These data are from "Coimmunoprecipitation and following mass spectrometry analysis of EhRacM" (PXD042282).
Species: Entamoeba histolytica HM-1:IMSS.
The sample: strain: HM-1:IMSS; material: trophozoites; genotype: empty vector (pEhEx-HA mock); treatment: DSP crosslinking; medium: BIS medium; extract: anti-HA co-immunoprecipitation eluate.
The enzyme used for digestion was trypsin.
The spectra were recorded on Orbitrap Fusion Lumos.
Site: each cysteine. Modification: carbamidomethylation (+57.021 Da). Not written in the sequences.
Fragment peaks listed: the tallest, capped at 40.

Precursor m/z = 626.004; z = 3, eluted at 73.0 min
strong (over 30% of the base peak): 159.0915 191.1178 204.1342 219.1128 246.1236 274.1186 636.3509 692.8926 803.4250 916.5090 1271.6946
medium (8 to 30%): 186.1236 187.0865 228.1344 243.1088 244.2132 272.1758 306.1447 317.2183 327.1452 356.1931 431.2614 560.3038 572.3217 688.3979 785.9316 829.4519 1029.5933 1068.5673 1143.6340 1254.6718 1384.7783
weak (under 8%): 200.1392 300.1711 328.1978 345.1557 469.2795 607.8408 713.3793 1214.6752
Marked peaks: 204.1342 [y2]; 317.2183 [y3]; 431.2614 [y4]; 560.3038 [y5]; 688.3979 [y6]; 803.4250 [y7]; 916.5090 [y8]; 1029.5933 [y9]; 1143.6340 [y10]; 572.3217 [y10²⁺]; 1214.6752 [y11]; 607.8408 [y11²⁺]; 1271.6946 [y12]; 636.3509 [y12²⁺]; 1384.7783 [y13]; 692.8926 [y13²⁺]; 785.9316 [y14²⁺]; 829.4519 [y15²⁺]; 219.1128 [b2]; 306.1447 [b3]; 186.1236 [y2-H2O]; 1254.6718 [y12-NH3]; 191.1178 [a2]; 200.1392 [int(NL-CO)]; 228.1344 [int(NL)]; 243.1088 [int(GAN)]; 246.1236 [int(SW-CO)]; 272.1758 [int(WL-CO)]; 274.1186 [int(SW)]; 300.1711 [int(WL)]; 327.1452 [int(ASW-H2O)]; 345.1557 [int(ASW)]; 356.1931 [int(LGAN)]; 159.0915 [imm W]
Sequences that fit:
1. FASWLGANLLDKENIGK 0.99
Calculated monoisotopic mass: 1874.9890 Da; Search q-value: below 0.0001; Taxon: Entamoeba histolytica; Observed mass: 1874.990 Da